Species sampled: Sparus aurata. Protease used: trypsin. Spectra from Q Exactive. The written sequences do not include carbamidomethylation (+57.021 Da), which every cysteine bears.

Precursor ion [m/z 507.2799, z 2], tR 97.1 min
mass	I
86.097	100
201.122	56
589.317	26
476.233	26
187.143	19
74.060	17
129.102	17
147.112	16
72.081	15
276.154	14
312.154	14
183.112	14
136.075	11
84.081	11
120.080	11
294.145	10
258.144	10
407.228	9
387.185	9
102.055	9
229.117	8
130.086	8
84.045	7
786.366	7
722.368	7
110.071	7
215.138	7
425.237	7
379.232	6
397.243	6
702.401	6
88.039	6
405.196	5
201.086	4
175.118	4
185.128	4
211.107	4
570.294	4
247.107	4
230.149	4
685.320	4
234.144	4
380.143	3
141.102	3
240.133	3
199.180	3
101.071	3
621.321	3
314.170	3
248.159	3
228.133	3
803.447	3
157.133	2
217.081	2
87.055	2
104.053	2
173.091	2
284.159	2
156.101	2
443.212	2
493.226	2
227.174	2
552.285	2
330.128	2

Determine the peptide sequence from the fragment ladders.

With m/z 507.2799 and charge 2+, the precursor has a neutral mass of 1012.545 Da.

y series | from C-terminus | start H2O + H+ (19.018):
y1 147.112: +128.094 = K
y2 276.154: +129.042 = E
y3 405.196: +129.042 = E
y4 476.233: +71.037 = A
y5 589.317: +113.084 = L/I
y6 702.401: +113.084 = L/I
y7 803.447: +101.046 = T
From the last y ion up to MH+: 210.11 = an open gap

In the b series, reading runs from the N-terminus and begins at a proton (1.007):
b ion 211.107: +210.100 = an open gap
b ion 312.154: +101.047 = T
b ion 425.237: +113.083 = L/I

That gives [gap 210.100]TLLAEEK; these steps do not settle the rest. Read L as L or I.

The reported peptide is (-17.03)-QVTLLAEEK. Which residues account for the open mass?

210.100 = (-17.03)-QV (calculated 210.100)
Whole peptide: calculated 1012.544 Da, measured 1012.545.

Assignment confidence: 99%
Peak labels: 147.112 = y1, 276.154 = y2, 405.196 = y3, 476.233 = y4, 589.317 = y5, 702.401 = y6, 803.447 = y7, 211.107 = b2, 312.154 = b3, 425.237 = b4, 129.102 = y1-H2O, 130.086 = y1-NH3, 258.144 = y2-H2O, 387.185 = y3-H2O, 294.145 = b3-H2O, 407.228 = b4-H2O, 84.045 = a1, 183.112 = a2, 284.159 = a3, 397.243 = a4, 157.133 = LA-CO internal, 173.091 = AE-CO internal, 185.128 = LA internal, 187.143 = TL-CO internal, 199.180 = LL-CO internal, 201.086 = AE internal, 201.122 = VT internal, 215.138 = TL internal, 227.174 = LL internal, 314.170 = LAE internal, 330.128 = AEE internal, 443.212 = LAEE internal, 72.081 = V immonium, 74.060 = T immonium, 84.081 = K-NH3 immonium, 86.097 = L/I immonium, 101.071 = Q immonium, 102.055 = E immonium